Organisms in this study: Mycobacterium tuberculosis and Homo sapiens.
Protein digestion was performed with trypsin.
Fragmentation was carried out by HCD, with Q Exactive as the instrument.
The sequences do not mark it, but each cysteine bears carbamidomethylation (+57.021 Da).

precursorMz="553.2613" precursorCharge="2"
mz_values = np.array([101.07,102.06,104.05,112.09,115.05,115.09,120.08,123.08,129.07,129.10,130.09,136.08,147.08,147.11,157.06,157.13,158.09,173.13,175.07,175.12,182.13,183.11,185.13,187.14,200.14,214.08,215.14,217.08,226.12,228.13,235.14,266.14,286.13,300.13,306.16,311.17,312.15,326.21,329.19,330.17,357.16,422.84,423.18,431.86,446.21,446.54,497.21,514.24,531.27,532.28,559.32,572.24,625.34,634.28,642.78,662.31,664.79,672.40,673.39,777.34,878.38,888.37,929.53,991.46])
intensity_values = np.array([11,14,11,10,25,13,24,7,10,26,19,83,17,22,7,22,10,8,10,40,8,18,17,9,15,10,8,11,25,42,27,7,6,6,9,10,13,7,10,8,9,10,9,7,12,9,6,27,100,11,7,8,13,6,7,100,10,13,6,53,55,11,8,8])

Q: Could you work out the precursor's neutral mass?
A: Neutral mass = 2 × (m/z − 1.00728) = 1104.508 Da.

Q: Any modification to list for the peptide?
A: Yes, modified as follows: carbamylation on the N-terminus.

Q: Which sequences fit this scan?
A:
1. (+43.01)-ALTDMPQMR (85%)

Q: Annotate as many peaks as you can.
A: 101.07 -> Q immonium, 104.05 -> M immonium, 112.09 -> R-NH3 immonium, 115.05 -> b1, 158.09 -> y1-NH3, 175.12 -> y1, 187.14 -> LT-CO internal, 200.14 -> a2, 215.14 -> LT internal, 217.08 -> TD internal, 226.12 -> PQ internal, 228.13 -> b2, 266.14 -> y4 2+, 306.16 -> y2, 311.17 -> b3-H2O, 312.15 -> LTD-H2O internal, 330.17 -> LTD internal, 357.16 -> MPQ internal, 514.24 -> y4-NH3, 531.27 -> y4, 662.31 -> y5, 777.34 -> y6, 878.38 -> y7, 991.46 -> y8

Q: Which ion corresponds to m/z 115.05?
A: At m/z 115.05 the ion is b1, which denotes the first residue (A), charge 1+.

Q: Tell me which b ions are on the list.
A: b1 and b2.

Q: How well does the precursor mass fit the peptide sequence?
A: The theoretical value, m/z 553.2601, yields a relative error of +2.2 ppm.